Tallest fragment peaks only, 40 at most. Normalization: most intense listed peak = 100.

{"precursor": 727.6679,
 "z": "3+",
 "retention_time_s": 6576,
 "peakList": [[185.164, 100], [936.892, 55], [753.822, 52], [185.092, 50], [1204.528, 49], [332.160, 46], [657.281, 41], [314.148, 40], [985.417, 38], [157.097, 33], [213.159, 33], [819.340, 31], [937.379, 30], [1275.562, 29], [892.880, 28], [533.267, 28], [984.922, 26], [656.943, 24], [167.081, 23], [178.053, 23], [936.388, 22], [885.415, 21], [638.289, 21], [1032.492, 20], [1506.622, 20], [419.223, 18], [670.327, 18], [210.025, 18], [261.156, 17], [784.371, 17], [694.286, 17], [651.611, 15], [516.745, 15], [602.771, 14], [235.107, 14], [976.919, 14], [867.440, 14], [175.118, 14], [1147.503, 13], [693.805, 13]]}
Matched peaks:
ion	m/z
y3 +GGK	261.16
y5 +GT	419.22
y6 +N	533.27
y7 +H	670.33
y8 +N	784.37
y9 +T	885.42
y10 +F	1032.49
y10²⁺	516.75
y11 +D	1147.50
y12 +G	1204.53
y12²⁺	602.77
y13 +A	1275.56
y13²⁺	638.29
y15 +CQ	1506.62
y15²⁺	753.82
y16²⁺ +M	819.34
y17²⁺ +F	892.88
y18²⁺ +S	936.39
y19²⁺ +P	984.92
y19³⁺	656.94
b2 +VI	213.16
y14-NH3²⁺	693.81
a2	185.16
int PS-CO	157.10
int PS-H2O	167.08
int PS	185.09
int SF	235.11
int PSF-H2O	314.15
int PSF	332.16
y19³⁺+i	657.28
y19²⁺+i	985.42
Rank 1: VIPSFMCQAGDFTNHNGTGGK (99%)
Molecular formula: C93H141N27O30S2; Calculated monoisotopic mass: 2179.9779 Da; Precursor mass error: +1.8 ppm; Matched intensity: 82%; Protein match: Peptidyl-prolyl cis-trans isomerase F, mitochondrial (PPIF, P30405); Location: 98-118; Organism: Homo sapiens; Precursor neutral mass: 2179.982 Da

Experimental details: The study covers Homo sapiens and Mus musculus. Digested with trypsin. The peptides were measured on Q Exactive.